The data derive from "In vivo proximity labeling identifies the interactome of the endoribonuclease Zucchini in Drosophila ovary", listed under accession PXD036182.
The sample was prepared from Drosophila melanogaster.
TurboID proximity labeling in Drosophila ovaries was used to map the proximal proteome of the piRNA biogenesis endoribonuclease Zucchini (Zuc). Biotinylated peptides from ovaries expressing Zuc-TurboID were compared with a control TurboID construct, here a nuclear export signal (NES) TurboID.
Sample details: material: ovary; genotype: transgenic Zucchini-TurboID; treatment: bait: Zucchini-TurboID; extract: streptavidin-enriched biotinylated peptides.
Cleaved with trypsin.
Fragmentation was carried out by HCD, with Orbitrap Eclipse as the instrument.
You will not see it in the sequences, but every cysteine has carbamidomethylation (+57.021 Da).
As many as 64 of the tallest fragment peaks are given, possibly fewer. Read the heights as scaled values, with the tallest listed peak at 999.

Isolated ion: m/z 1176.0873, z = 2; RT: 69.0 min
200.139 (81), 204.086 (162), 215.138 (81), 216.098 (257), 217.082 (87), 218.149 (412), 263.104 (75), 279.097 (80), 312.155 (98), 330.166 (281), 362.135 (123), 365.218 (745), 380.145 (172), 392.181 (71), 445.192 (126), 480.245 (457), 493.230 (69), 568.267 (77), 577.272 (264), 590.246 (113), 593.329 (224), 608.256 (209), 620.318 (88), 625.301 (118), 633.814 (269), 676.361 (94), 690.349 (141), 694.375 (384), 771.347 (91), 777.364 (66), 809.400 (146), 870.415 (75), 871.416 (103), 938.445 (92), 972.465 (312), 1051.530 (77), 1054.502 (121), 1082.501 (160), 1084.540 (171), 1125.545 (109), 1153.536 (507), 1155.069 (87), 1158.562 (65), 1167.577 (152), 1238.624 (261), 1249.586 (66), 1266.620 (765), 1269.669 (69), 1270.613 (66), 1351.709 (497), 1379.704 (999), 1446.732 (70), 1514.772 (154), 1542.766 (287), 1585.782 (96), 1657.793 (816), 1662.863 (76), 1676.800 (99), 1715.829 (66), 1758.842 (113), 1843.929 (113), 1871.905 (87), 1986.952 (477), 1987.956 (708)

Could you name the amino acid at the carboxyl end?
K, lysine.

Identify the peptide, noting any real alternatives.
TNFGGGRSTGFALIYDTLDFAK (confidence 99%)

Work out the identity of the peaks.
200.139	y2-H2O
215.138	int(TL)
216.098	b2
217.082	int(DT)
218.149	y2
263.104	int(DF)
279.097	int(YD)
312.155	int(DTL-H2O)
330.166	int(DTL)
362.135	int(YDT-H2O)
365.218	y3
380.145	int(YDT)
392.181	int(IYD)
445.192	int(DTLD)
480.245	y4
493.230	int(IYDT)
568.267	b12-H2O++
577.272	b12++
593.329	y5
625.301	b13-NH3++
633.814	b13++
676.361	y6-H2O
690.349	b14++
694.375	y6
777.364	b8
809.400	y7
871.416	b17-NH3++
972.465	y8
1054.502	a11
1082.501	b11
1125.545	a12
1153.536	b12
1167.577	precursor-NH3++
1238.624	a13
1249.586	b13-NH3
1266.620	b13
1269.669	y11
1351.709	a14
1379.704	b14
1514.772	a15
1542.766	b15
1657.793	b16
1758.842	b17
1986.952	b19
1987.956	b19 13C

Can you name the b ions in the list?
b2, b8, b11, b12, b13, b14, b15, b16, b17 and b19.

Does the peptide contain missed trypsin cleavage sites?
1: after R7.

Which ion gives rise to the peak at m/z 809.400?
The identity of the m/z 809.400 peak is y7: the last 7 residues (DTLDFAK), charge 1+.